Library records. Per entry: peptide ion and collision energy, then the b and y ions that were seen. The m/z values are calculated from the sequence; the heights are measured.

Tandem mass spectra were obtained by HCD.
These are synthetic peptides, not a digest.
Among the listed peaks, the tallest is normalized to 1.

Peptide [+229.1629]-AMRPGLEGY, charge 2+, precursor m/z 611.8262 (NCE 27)
- m/z 182.081 I 0.460 = y1
- m/z 239.103 I 0.280 = y2
- m/z 301.207 I 0.160 = b1
- m/z 368.145 I 0.070 = y3
- m/z 371.715 I 0.080 = b5++
- m/z 396.206 I 0.080 = y7++
- m/z 428.257 I 0.080 = b6++
- m/z 432.248 I 0.090 = b2
- m/z 492.779 I 1.000 = b7++
- m/z 521.289 I 0.550 = b8++
- m/z 588.349 I 0.270 = b3
- m/z 635.304 I 0.480 = y6
- m/z 855.507 I 0.070 = b6
- m/z 922.445 I 0.260 = y8
- m/z 984.550 I 0.070 = b7

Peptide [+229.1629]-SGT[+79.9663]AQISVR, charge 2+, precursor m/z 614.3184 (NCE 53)
- m/z 175.119 I 1.000 = y1
- m/z 274.187 I 0.140 = y2
- m/z 317.202 I 0.220 = b1
- m/z 361.219 I 0.140 = y3
- m/z 374.224 I 0.210 = b2
- m/z 474.303 I 0.070 = y4
- m/z 602.362 I 0.040 = y5
- m/z 673.399 I 0.060 = y6

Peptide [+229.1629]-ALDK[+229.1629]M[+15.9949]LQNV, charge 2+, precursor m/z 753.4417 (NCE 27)
- m/z 232.129 I 0.040 = y2
- m/z 301.207 I 0.210 = b1
- m/z 360.188 I 0.060 = y3
- m/z 414.291 I 0.130 = b2
- m/z 443.792 I 0.060 = b4++
- m/z 517.309 I 0.120 = b5++
- m/z 529.318 I 0.950 = b3
- m/z 573.852 I 0.280 = b6++
- m/z 637.881 I 1.000 = b7++
- m/z 694.902 I 0.910 = b8++
- m/z 977.565 I 0.420 = y6
- m/z 1033.612 I 0.040 = b5
- m/z 1092.592 I 0.070 = y7
- m/z 1146.696 I 0.040 = b6
- m/z 1205.676 I 0.090 = y8

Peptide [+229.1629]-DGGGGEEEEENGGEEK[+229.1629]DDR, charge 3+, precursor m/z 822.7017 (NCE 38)
- m/z 175.119 I 0.790 = y1
- m/z 290.146 I 1.000 = y2
- m/z 345.197 I 0.360 = b1
- m/z 381.719 I 0.060 = y4++
- m/z 402.219 I 0.090 = b2
- m/z 405.173 I 0.070 = y3
- m/z 446.240 I 0.050 = y5++
- m/z 459.240 I 0.120 = b3
- m/z 510.762 I 0.010 = y6++
- m/z 516.262 I 0.170 = b4
- m/z 539.272 I 0.030 = y7++
- m/z 567.783 I 0.060 = y8++
- m/z 573.283 I 0.250 = b5
- m/z 624.805 I 0.070 = y9++
- m/z 689.326 I 0.050 = y10++
- m/z 702.326 I 0.420 = b6
- m/z 753.847 I 0.040 = y11++
- m/z 762.431 I 0.040 = y4
- m/z 818.368 I 0.020 = y12++
- m/z 831.368 I 0.320 = b7
- m/z 882.890 I 0.020 = y13++
- m/z 891.473 I 0.030 = y5
- m/z 960.411 I 0.240 = b8
- m/z 1020.516 I 0.010 = y6
- m/z 1061.454 I 0.100 = y18++
- m/z 1077.537 I 0.030 = y7
- m/z 1088.980 I 0.040 = b17++
- m/z 1089.453 I 0.150 = b9
- m/z 1134.559 I 0.060 = y8
- m/z 1146.493 I 0.060 = b18++
- m/z 1218.496 I 0.060 = b10
- m/z 1248.602 I 0.040 = y9
- m/z 1332.539 I 0.040 = b11
- m/z 1377.644 I 0.020 = y10
- m/z 1389.560 I 0.010 = b12
- m/z 1446.582 I 0.010 = b13
- m/z 1506.687 I 0.020 = y11
- m/z 1575.624 I 0.020 = b14
- m/z 1704.667 I 0.010 = b15

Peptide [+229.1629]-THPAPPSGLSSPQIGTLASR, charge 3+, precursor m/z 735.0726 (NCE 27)
- m/z 318.687 I 0.090 = b4++
- m/z 331.218 I 0.010 = b1
- m/z 333.188 I 0.010 = y3
- m/z 367.213 I 0.040 = b5++
- m/z 446.272 I 0.010 = y4
- m/z 468.277 I 0.100 = b2
- m/z 471.772 I 0.120 = y9++
- m/z 487.766 I 0.030 = b8++
- m/z 515.288 I 0.020 = y10++
- m/z 544.309 I 0.060 = b9++
- m/z 547.320 I 0.010 = y5
- m/z 565.330 I 0.020 = b3
- m/z 587.825 I 0.040 = b10++
- m/z 604.341 I 0.080 = y6
- m/z 631.341 I 0.040 = b11++
- m/z 636.367 I 0.610 = b4
- m/z 717.425 I 0.040 = y7
- m/z 743.896 I 0.040 = b13++
- m/z 784.426 I 1.000 = y16++
- m/z 800.438 I 0.020 = b14++
- m/z 845.484 I 0.010 = y8
- m/z 868.471 I 0.020 = y18++
- m/z 942.537 I 0.120 = y9
- m/z 1029.569 I 0.030 = y10
- m/z 1087.610 I 0.010 = b9
- m/z 1116.601 I 0.050 = y11
- m/z 1261.674 I 0.010 = b11
- m/z 1470.791 I 0.020 = y15

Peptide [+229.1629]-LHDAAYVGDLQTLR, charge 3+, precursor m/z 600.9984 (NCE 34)
- m/z 175.119 I 0.090 = y1
- m/z 240.660 I 0.090 = b2++
- m/z 288.203 I 0.030 = y2
- m/z 298.174 I 0.530 = b3++
- m/z 333.692 I 0.930 = b4++
- m/z 343.254 I 0.040 = b1
- m/z 369.211 I 1.000 = b5++
- m/z 389.251 I 0.060 = y3
- m/z 450.742 I 0.140 = b6++
- m/z 480.313 I 0.040 = b2
- m/z 517.309 I 0.100 = y4
- m/z 586.301 I 0.060 = b9++
- m/z 595.340 I 0.100 = b3
- m/z 630.393 I 0.260 = y5
- m/z 666.377 I 0.130 = b4
- m/z 737.414 I 0.470 = b5
- m/z 745.420 I 0.140 = y6
- m/z 802.442 I 0.860 = y7
- m/z 900.478 I 0.180 = b6
- m/z 901.510 I 0.490 = y8
- m/z 1064.573 I 0.100 = y9
- m/z 1135.611 I 0.030 = y10

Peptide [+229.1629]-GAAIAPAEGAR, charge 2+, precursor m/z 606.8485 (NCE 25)
- m/z 175.119 I 0.350 = y1
- m/z 287.192 I 0.160 = b1
- m/z 303.178 I 1.000 = y3
- m/z 358.229 I 0.280 = b2
- m/z 429.266 I 0.320 = b3
- m/z 542.350 I 0.470 = b4
- m/z 600.310 I 0.330 = y6
- m/z 613.387 I 0.870 = b5
- m/z 671.347 I 0.300 = y7
- m/z 781.477 I 0.090 = b7
- m/z 784.431 I 0.130 = y8
- m/z 855.468 I 0.160 = y9
- m/z 910.520 I 0.540 = b8
- m/z 926.505 I 0.100 = y10
- m/z 1038.578 I 0.150 = b10

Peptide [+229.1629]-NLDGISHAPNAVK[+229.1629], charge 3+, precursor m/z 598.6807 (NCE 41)
- m/z 344.213 I 0.220 = b1
- m/z 376.276 I 0.880 = y1
- m/z 379.242 I 0.050 = y5++
- m/z 457.297 I 0.150 = b2
- m/z 475.344 I 0.390 = y2
- m/z 483.764 I 0.100 = b7++
- m/z 519.282 I 0.020 = b8++
- m/z 546.381 I 0.380 = y3
- m/z 572.324 I 0.630 = b3
- m/z 624.830 I 0.010 = b10++
- m/z 629.346 I 0.810 = b4
- m/z 660.424 I 0.350 = y4
- m/z 742.430 I 0.650 = b5
- m/z 757.477 I 0.800 = y5
- m/z 828.514 I 0.100 = y6
- m/z 829.462 I 1.000 = b6
- m/z 966.521 I 0.070 = b7
- m/z 1037.558 I 0.020 = b8

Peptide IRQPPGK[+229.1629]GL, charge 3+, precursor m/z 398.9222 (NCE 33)
- m/z 132.102 I 0.240 = y1
- m/z 189.123 I 0.210 = y2
- m/z 199.629 I 0.070 = b3++
- m/z 248.156 I 0.060 = b4++
- m/z 270.192 I 0.260 = b2
- m/z 350.731 I 0.190 = y5++
- m/z 398.251 I 1.000 = b3
- m/z 399.258 I 0.400 = y6++
- m/z 495.304 I 0.060 = b4
- m/z 503.822 I 0.460 = b7++
- m/z 532.332 I 0.490 = b8++
- m/z 541.338 I 0.200 = y8++
- m/z 546.381 I 0.200 = y3
- m/z 603.403 I 0.460 = y4
- m/z 700.456 I 0.340 = y5

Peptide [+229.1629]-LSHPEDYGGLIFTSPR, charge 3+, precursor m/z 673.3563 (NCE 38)
- m/z 175.119 I 0.110 = y1
- m/z 272.172 I 0.100 = y2
- m/z 284.176 I 0.130 = b3++
- m/z 332.703 I 0.020 = b4++
- m/z 343.254 I 0.220 = b1
- m/z 359.204 I 0.070 = y3
- m/z 397.224 I 0.270 = b5++
- m/z 430.286 I 0.600 = b2
- m/z 454.737 I 0.560 = b6++
- m/z 460.251 I 0.180 = y4
- m/z 536.269 I 0.080 = b7++
- m/z 564.780 I 0.140 = b8++
- m/z 567.345 I 1.000 = b3
- m/z 593.291 I 0.420 = b9++
- m/z 607.320 I 0.400 = y5
- m/z 649.833 I 0.050 = b10++
- m/z 720.404 I 0.290 = y6
- m/z 726.362 I 0.020 = y13++
- m/z 793.441 I 0.030 = b5
- m/z 833.488 I 0.090 = y7
- m/z 890.509 I 0.170 = y8
- m/z 908.468 I 0.060 = b6
- m/z 947.531 I 0.410 = y9
- m/z 1110.594 I 0.220 = y10
- m/z 1185.574 I 0.030 = b9
- m/z 1225.621 I 0.230 = y11
- m/z 1354.664 I 0.090 = y12
- m/z 1451.717 I 0.030 = y13